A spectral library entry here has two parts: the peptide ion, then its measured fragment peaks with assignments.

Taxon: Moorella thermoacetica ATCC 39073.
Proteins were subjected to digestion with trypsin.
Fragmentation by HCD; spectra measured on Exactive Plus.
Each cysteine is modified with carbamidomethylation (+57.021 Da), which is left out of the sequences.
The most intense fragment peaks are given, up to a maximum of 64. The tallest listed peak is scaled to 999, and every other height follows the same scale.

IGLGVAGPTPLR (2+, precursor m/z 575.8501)
- '84.045': 50
- '84.081': 80
- '86.097': 999 imm. L/I
- '102.055': 35
- '110.071': 145
- '120.081': 116
- '129.102': 188
- '136.075': 537
- '143.118': 397 a2
- '145.097': 47
- '147.112': 36
- '157.133': 39
- '171.112': 188 b2
- '173.092': 64
- '175.119': 192 y1
- '183.112': 39
- '187.107': 208
- '201.086': 69
- '201.123': 39
- '207.112': 93
- '215.102': 74
- '225.159': 61
- '228.134': 111 internal GLG
- '235.107': 78
- '270.181': 38 internal LGV
- '272.172': 61
- '296.195': 41
- '298.138': 47
- '299.207': 108
- '300.153': 41
- '301.128': 35
- '313.222': 34 a4
- '327.202': 135 internal GLGV
- '341.218': 60 b4
- '364.150': 49
- '368.230': 48 y3-17
- '369.177': 35
- '370.244': 58
- '385.254': 47 y3
- '395.265': 36
- '398.239': 54
- '412.292': 63
- '431.238': 35
- '464.216': 36
- '464.715': 45
- '545.326': 45
- '583.355': 140 y5
- '630.334': 130
- '640.376': 376 y6
- '691.386': 48
- '692.390': 76
- '695.823': 41
- '711.412': 563 y7
- '762.425': 42
- '763.427': 97
- '790.366': 80
- '791.366': 97
- '810.479': 83 y8
- '834.462': 56
- '867.502': 292 y9
- '927.421': 44
- '928.421': 60
- '935.511': 74
- '1037.605': 92 y11
ID confidence: secure

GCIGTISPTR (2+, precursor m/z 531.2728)
- '74.061': 46 imm. T
- '75.056': 301
- '84.045': 56
- '84.081': 243
- '86.097': 999 imm. L/I
- '101.071': 117
- '102.055': 34
- '110.071': 136
- '115.087': 42
- '120.081': 59
- '129.102': 266
- '130.086': 58
- '133.043': 52 imm. C(cam)
- '136.075': 176
- '143.118': 67 internal IG-28
- '147.112': 77
- '157.133': 77
- '169.133': 38
- '171.112': 168 internal IG
- '175.119': 224 y1
- '177.087': 118
- '185.128': 44
- '185.165': 62
- '186.123': 36
- '187.144': 53 internal TI-28
- '190.064': 144 a2
- '197.128': 121 internal TI-18
- '201.033': 210
- '204.134': 126
- '215.139': 150 internal TI
- '218.059': 812 b2
- '229.118': 64
- '240.134': 161
- '242.149': 975
- '246.127': 49
- '254.149': 45 internal IGT-18
- '262.150': 41
- '272.159': 114 internal IGT
- '290.170': 81
- '298.177': 42 internal ISP
- '303.202': 59
- '310.213': 39
- '325.186': 190
- '327.238': 383
- '328.689': 38 y6-18^2+
- '331.143': 42 b3
- '343.197': 192
- '355.233': 148
- '356.193': 93 y3-17
- '373.219': 105 y3
- '400.218': 43
- '428.287': 36
- '438.271': 100
- '443.222': 42 y4-17
- '456.282': 73
- '460.250': 243 y4
- '513.302': 127
- '573.335': 182 y5
- '632.293': 57
- '674.382': 153 y6
- '713.392': 146 y7-18
- '731.402': 726 y7
- '826.479': 67 y8-18
- '844.486': 281 y8
ID confidence: secure

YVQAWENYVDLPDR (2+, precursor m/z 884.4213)
- '136.076': 646 imm. Y
- '145.183': 29
- '155.081': 62
- '159.091': 201 imm. W
- '172.108': 134 internal QA-28
- '175.119': 455 y1
- '182.092': 79
- '187.087': 54
- '200.103': 215 internal QA
- '228.134': 125 internal VQ
- '235.144': 872 a2
- '258.124': 77 internal AW
- '263.139': 345 b2
- '272.135': 43 y2-18
- '273.117': 28 y2-17
- '278.113': 29 internal NY
- '280.164': 34
- '290.145': 318 y2
- '299.171': 83 internal VQA
- '316.129': 77 internal WE
- '327.166': 175
- '363.165': 51
- '369.151': 90
- '370.172': 135 y3-17
- '386.182': 95 internal QAW
- '387.198': 999 y3
- '391.197': 597 b3
- '417.214': 37
- '421.187': 46
- '430.171': 46 internal WEN
- '434.241': 41 a4
- '462.234': 259 b4
- '482.271': 54 y4-18
- '483.262': 30
- '498.199': 39
- '500.282': 930 y4
- '515.221': 45 internal QAWE
- '532.259': 29
- '549.244': 28
- '603.302': 30
- '612.239': 46
- '615.309': 416 y5
- '620.318': 62 a5
- '648.315': 67 b5
- '664.268': 30
- '714.377': 274 y6
- '735.851': 31
- '744.347': 162 y12-18^2+
- '775.301': 114
- '777.355': 45 b6
- '874.375': 28 b7-17
- '877.439': 226 y7
- '974.458': 62 y8-17
- '988.414': 38
- '989.401': 33
- '991.482': 514 y8
- '1102.512': 100 y9-18
- '1120.525': 640 y9
- '1289.586': 28 y10-17
- '1306.604': 730 y10
- '1360.626': 28 y11-17
- '1377.642': 602 y11
- '1488.674': 137 y12-17
- '1505.699': 155 y12
ID confidence: secure

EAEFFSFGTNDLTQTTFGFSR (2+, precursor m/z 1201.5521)
- '173.092': 62 a2
- '175.118': 117 y1
- '183.076': 129 b2-18
- '201.086': 193 b2
- '228.133': 71
- '231.112': 57
- '262.150': 218 y2
- '267.148': 80 internal FF-28
- '277.117': 269 internal EF
- '283.139': 215
- '295.143': 81 internal FF
- '303.133': 69
- '312.117': 212 b3-18
- '330.128': 358 b3
- '346.139': 67
- '348.154': 171 internal AEF
- '354.176': 249
- '364.165': 71
- '409.218': 81 y3
- '413.182': 61
- '417.174': 78
- '431.193': 62
- '432.175': 136
- '449.201': 93 a4
- '459.185': 176 b4-18
- '466.241': 404 y4
- '477.197': 120 b4
- '495.223': 61 internal AEFF
- '546.218': 177
- '550.297': 170
- '579.243': 74
- '596.271': 61 a5
- '606.253': 61 b5-18
- '613.308': 265 y5
- '624.259': 62 b5
- '693.287': 111 b6-18
- '710.347': 59
- '711.353': 67
- '714.354': 281 y6
- '748.408': 82
- '815.402': 323 y7
- '943.458': 269 y8
- '1023.550': 158
- '1044.506': 400 y9
- '1157.591': 329 y10
- '1272.616': 176 y11
- '1386.661': 275 y12
- '1487.707': 236 y13
- '1494.801': 145
- '1495.806': 419
- '1496.806': 431
- '1526.719': 115 y14-18
- '1544.728': 999 y14
- '1674.775': 80 y15-17
- '1691.820': 453
- '1692.848': 514
- '1760.817': 75 y16-18
- '1761.809': 112 y16-17
- '1762.850': 77
- '1763.955': 74
- '1778.826': 625 y16
- '1925.900': 227 y17
- '1927.863': 56
- '2046.103': 66
ID confidence: secure

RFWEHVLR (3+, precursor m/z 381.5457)
- '84.045': 115 imm. E-18
- '84.081': 147
- '86.097': 783 imm. L/I
- '102.055': 179 imm. E
- '110.071': 999 imm. H
- '112.087': 79 imm. R-17
- '115.087': 74
- '116.071': 40
- '120.081': 720 imm. F
- '129.102': 174
- '130.065': 189
- '130.086': 37
- '136.076': 216
- '143.118': 57
- '147.113': 62
- '157.108': 47 y1-18
- '157.133': 44
- '158.092': 53 y1-17
- '159.091': 119 imm. W
- '170.060': 32
- '175.119': 479 y1
- '176.107': 129
- '185.165': 124 internal VL-28
- '187.144': 45
- '199.181': 30
- '201.123': 40
- '207.112': 52
- '209.139': 48 internal HV-28
- '213.159': 46 internal VL
- '217.133': 34
- '221.128': 140
- '231.634': 177
- '233.165': 31
- '237.135': 63 internal HV
- '249.123': 44
- '259.155': 33
- '262.668': 269 y4^2+
- '271.176': 65 y2-17
- '272.172': 55
- '287.149': 31 b2-17
- '288.203': 386 y2
- '304.177': 78 b2
- '355.679': 58
- '356.174': 37
- '364.684': 144
- '375.542': 62 prec-18^3+
- '375.873': 67 prec-17^3+
- '378.682': 171 b5^2+
- '387.271': 538 y3
- '401.213': 61
- '405.220': 51
- '462.260': 96 a3
- '490.253': 198 b3
- '514.298': 237
- '515.308': 31
- '524.330': 211 y4
- '591.302': 198 a4
- '602.271': 40 b4-17
- '615.345': 171
- '619.298': 389 b4
- '645.368': 42
- '646.370': 52
- '653.372': 44 y5
- '756.354': 56 b5
ID confidence: secure

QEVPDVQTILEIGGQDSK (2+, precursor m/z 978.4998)
- '136.076': 337
- '175.119': 380
- '213.087': 405
- '228.134': 231 internal IGG
- '229.116': 122
- '230.077': 118
- '230.113': 210 a2
- '233.164': 235
- '234.145': 139 y2
- '240.097': 262 b2-18
- '241.080': 143 b2-17
- '258.108': 873 b2
- '284.160': 123
- '289.161': 283
- '300.154': 174 internal EIG
- '312.154': 306 internal VPD
- '339.166': 329 b3-18
- '340.149': 146 b3-17
- '343.161': 999 internal DVQ
- '357.176': 625 b3
- '397.171': 151
- '414.197': 406
- '418.203': 193
- '440.213': 326 internal PDVQ
- '468.207': 151
- '482.261': 156
- '485.231': 198
- '517.275': 189
- '523.253': 158
- '534.252': 129 y5
- '591.271': 566 y6
- '630.357': 396
- '636.336': 132
- '704.356': 381 y7
- '745.386': 162
- '746.378': 122
- '800.412': 146 y15^2+
- '814.438': 148
- '833.398': 335 y8
- '844.457': 157
- '896.467': 120
- '946.479': 531 y9
- '969.492': 279 prec-18^2+
- '969.972': 127
- '1014.558': 386
- '1015.560': 552
- '1059.562': 204 y10
- '1114.635': 145
- '1160.610': 341 y11
- '1170.644': 358
- '1171.650': 613
- '1232.623': 210
- '1268.665': 135
- '1271.644': 161 y12-17
- '1285.675': 487
- '1286.678': 843
- '1288.672': 284 y12
- '1356.712': 349
- '1357.714': 740
- '1427.768': 208
- '1428.753': 681
- '1498.788': 156
- '1499.793': 402
- '1599.821': 961 y15
ID confidence: secure